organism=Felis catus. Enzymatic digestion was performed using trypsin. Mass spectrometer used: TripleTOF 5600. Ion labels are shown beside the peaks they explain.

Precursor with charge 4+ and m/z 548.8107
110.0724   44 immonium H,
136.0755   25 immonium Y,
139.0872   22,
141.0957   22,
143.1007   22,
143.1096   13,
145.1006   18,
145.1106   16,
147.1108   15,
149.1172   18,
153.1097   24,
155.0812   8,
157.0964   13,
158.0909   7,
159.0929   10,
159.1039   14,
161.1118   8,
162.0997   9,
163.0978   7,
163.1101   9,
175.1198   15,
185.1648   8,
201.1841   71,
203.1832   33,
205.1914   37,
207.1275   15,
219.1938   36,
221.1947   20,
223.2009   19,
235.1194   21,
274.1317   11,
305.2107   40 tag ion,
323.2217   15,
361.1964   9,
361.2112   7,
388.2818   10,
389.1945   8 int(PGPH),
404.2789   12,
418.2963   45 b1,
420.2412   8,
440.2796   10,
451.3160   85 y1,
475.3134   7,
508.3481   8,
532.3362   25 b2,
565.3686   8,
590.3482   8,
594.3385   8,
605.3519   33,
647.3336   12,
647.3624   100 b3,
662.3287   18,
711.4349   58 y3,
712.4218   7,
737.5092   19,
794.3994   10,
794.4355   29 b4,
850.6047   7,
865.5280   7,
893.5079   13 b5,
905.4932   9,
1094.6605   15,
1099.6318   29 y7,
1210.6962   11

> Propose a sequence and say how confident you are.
{"(+304.21)-INDFVLSPGPHPYK(+304.21)": 0.99}